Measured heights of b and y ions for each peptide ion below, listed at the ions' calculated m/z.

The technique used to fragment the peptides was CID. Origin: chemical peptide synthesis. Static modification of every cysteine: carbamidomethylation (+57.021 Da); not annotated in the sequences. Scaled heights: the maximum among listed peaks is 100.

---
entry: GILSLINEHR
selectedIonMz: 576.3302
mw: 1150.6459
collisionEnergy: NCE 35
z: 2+
m_z: [171.113,175.119,284.197,312.178,334.677,371.229,391.219,434.735,441.220,484.313,489.274,491.277,547.819,555.263,597.397,668.347,711.440,781.432,840.483,868.464,977.541,981.548]
relInt: [1,3,6,14,2,12,3,29,11,10,2,74,100,45,4,54,2,23,5,38,10,11]
annotation: ["b(2)","y(1)","b(3)","y(2)","y(5)++","b(4)","y(6)++","y(7)++","y(3)","b(5)","b(9)++","y(8)++","y(9)++","y(4)","b(6)","y(5)","b(7)","y(6)","b(8)","y(7)","b(9)","y(8)"]

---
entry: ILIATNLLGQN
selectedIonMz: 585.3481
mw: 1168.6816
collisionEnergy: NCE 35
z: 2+
m_z: [227.175,261.119,318.141,340.259,411.297,431.225,512.344,544.309,626.387,658.352,739.471,759.400,830.437,852.555,909.577,943.521,1037.635]
relInt: [21,5,49,28,36,59,39,34,28,60,63,62,67,100,9,5,51]
annotation: ["b(2)","y(2)","y(3)","b(3)","b(4)","y(4)","b(5)","y(5)","b(6)","y(6)","b(7)","y(7)","y(8)","b(8)","b(9)","y(9)","b(10)"]

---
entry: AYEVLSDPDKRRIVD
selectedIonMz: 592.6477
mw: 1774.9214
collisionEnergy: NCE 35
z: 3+
m_z: [235.108,329.703,364.150,393.751,463.219,499.791,502.298,557.304,559.772,576.303,600.820,657.362,658.399,663.335,706.896,771.418,772.415,778.362,786.494,821.949,852.949,990.441,998.574]
relInt: [18,1,15,32,10,60,2,14,2,9,22,61,55,2,56,87,100,4,2,1,3,3,1]
annotation: ["b(2)","y(5)++","b(3)","y(6)++","b(4)","y(8)++","y(4)","y(9)++","b(10)++","b(5)","y(10)++","y(11)++","y(5)","b(6)","y(12)++","y(13)++","b(13)++","b(7)","y(6)","b(14)++","y(14)++","b(9)","y(8)"]

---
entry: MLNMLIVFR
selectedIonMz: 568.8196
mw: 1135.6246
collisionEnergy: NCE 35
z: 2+
m_z: [175.119,245.132,322.187,324.216,359.175,389.736,421.256,446.757,490.215,503.299,534.340,603.299,647.424,716.383,778.464,815.452,892.507,962.520,1005.591]
relInt: [12,24,40,17,26,14,71,14,38,29,100,40,45,43,33,24,98,14,10]
annotation: ["y(1)","b(2)","y(2)","y(5)++","b(3)","y(6)++","y(3)","y(7)++","b(4)","y(8)++","y(4)","b(5)","y(5)","b(6)","y(6)","b(7)","y(7)","b(8)","y(8)"]

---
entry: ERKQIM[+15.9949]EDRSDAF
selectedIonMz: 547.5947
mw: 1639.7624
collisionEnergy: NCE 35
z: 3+
m_z: [166.086,237.123,286.151,328.198,352.150,355.659,401.716,414.246,439.182,466.237,493.698,523.750,595.283,601.801,645.317,655.389,678.317,702.830,710.310,738.349,802.424,839.353,986.388]
relInt: [27,11,5,5,3,5,5,11,5,5,11,22,19,5,5,11,8,57,27,100,3,43,14]
annotation: ["y(1)","y(2)","b(2)","b(5)++","y(3)","y(6)++","b(6)++","b(3)","y(4)","b(7)++","y(8)++","b(8)++","y(5)","b(9)++","b(10)++","b(5)","y(11)++","b(11)++","y(6)","b(12)++","b(6)","y(7)","y(8)"]

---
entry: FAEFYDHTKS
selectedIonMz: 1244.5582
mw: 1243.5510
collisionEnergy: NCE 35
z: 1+
m_z: [472.251,587.278,658.287,750.342,773.314,897.410,910.373,1011.421,1026.453,1097.490,1139.516]
relInt: [16,7,2,7,3,19,52,95,7,1,100]
annotation: ["y(4)","y(5)","b(5)","y(6)","b(6)","y(7)","b(7)","b(8)","y(8)","y(9)","b(9)"]

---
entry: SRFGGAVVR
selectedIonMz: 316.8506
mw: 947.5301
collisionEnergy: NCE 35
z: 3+
m_z: [137.597,175.119,187.132,222.650,224.619,244.140,251.161,253.130,274.187,279.672,288.648,338.182,353.206,373.256,387.716,391.209,444.293,448.230,501.314,505.252,576.289]
relInt: [1,10,38,10,2,4,5,4,100,12,69,56,12,60,5,2,5,5,2,10,36]
annotation: ["y(2)++","y(1)","y(3)++","y(4)++","b(4)++","b(2)","y(5)++","b(5)++","y(2)","y(6)++","b(6)++","b(7)++","y(7)++","y(3)","b(8)++","b(3)","y(4)","b(4)","y(5)","b(5)","b(6)"]

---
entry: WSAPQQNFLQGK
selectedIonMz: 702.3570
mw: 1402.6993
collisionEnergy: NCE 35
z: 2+
m_z: [204.134,274.119,332.193,345.156,442.208,445.277,481.756,530.283,565.801,570.267,592.345,609.317,812.369,834.447,959.437,962.505,1059.558,1072.521,1130.595,1200.580,1217.627,1257.601]
relInt: [2,4,9,5,2,7,3,94,100,5,8,13,2,9,1,7,90,7,20,11,4,2]
annotation: ["y(2)","b(2)","y(3)","b(3)","b(4)","y(4)","y(8)++","y(9)++","y(10)++","b(5)","y(5)","y(11)++","b(7)","y(7)","b(8)","y(8)","y(9)","b(9)","y(10)","b(10)","y(11)","b(11)"]

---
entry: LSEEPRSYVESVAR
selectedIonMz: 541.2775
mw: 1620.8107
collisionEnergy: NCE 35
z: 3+
m_z: [173.116,201.123,246.156,330.166,345.224,432.257,459.209,481.733,531.267,533.786,561.299,582.312,595.788,639.304,646.833,660.367,711.355,712.362,724.357,754.871]
relInt: [3,7,2,2,2,8,6,3,7,3,19,42,5,3,2,5,100,16,1,56]
annotation: ["y(3)++","b(2)","y(2)","b(3)","y(3)","y(4)","b(4)","b(8)++","b(9)++","y(9)++","y(5)","y(10)++","b(10)++","b(11)++","y(11)++","y(6)","y(12)++","b(6)","b(13)++","y(13)++"]

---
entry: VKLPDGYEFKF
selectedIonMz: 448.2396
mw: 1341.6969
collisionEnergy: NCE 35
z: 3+
m_z: [166.086,221.128,228.171,277.171,285.650,294.181,305.682,341.255,367.181,387.213,395.692,438.307,441.250,501.732,525.269,553.334,558.274,570.292,589.316,610.356,622.322,733.356,773.419,790.377,1049.530]
relInt: [9,2,16,16,8,5,5,10,12,36,15,19,60,15,4,16,84,100,40,9,40,2,9,4,3]
annotation: ["y(1)","y(3)++","b(2)","b(5)++","y(4)++","y(2)","b(6)++","b(3)","y(5)++","b(7)++","y(6)++","b(4)","y(3)","y(8)++","b(9)++","b(5)","y(9)++","y(4)","b(10)++","b(6)","y(10)++","y(5)","b(7)","y(6)","b(9)"]

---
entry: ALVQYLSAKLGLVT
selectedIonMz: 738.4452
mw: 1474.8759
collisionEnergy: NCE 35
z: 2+
m_z: [219.134,284.197,332.218,389.239,412.255,502.324,572.840,575.319,596.850,629.382,630.419,646.385,678.916,688.403,701.456,702.927,775.435,788.488,846.472,901.572,974.567,1064.635,1087.651,1144.672,1192.694,1257.757]
relInt: [3,4,2,2,5,7,8,12,7,55,30,7,100,33,20,5,12,34,20,22,9,12,13,13,4,37]
annotation: ["y(2)","b(3)","y(3)","y(4)","b(4)","y(5)","b(11)++","b(5)","y(11)++","b(12)++","y(6)","y(12)++","b(13)++","b(6)","y(7)","y(13)++","b(7)","y(8)","b(8)","y(9)","b(9)","y(10)","b(10)","b(11)","y(11)","b(12)"]

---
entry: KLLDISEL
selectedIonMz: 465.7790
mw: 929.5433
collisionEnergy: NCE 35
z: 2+
m_z: [132.102,242.186,261.145,348.177,355.270,400.232,470.297,576.288,583.381,670.413,689.372,799.456]
relInt: [2,4,8,50,23,9,8,19,82,22,6,100]
annotation: ["y(1)","b(2)","y(2)","y(3)","b(3)","b(7)++","b(4)","y(5)","b(5)","b(6)","y(6)","b(7)"]

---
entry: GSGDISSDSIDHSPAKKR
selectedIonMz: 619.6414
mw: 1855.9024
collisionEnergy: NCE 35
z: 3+
m_z: [300.203,317.109,343.719,412.248,430.193,431.309,469.762,502.346,517.225,526.304,569.820,586.247,599.399,604.257,627.333,670.849,686.431,714.365,719.284,770.908,806.316,823.490,828.421,841.903,856.932,919.400,1034.427]
relInt: [2,7,2,31,18,3,9,1,7,2,9,4,4,6,3,26,2,100,5,31,2,6,13,3,28,1,8]
annotation: ["y(5)++","b(4)","y(6)++","y(7)++","b(5)","y(3)","y(8)++","y(4)","b(6)","y(9)++","y(10)++","b(12)++","y(5)","b(7)","y(11)++","y(12)++","y(6)","y(13)++","b(8)","y(14)++","b(9)","y(7)","y(15)++","b(17)++","y(16)++","b(10)","b(11)"]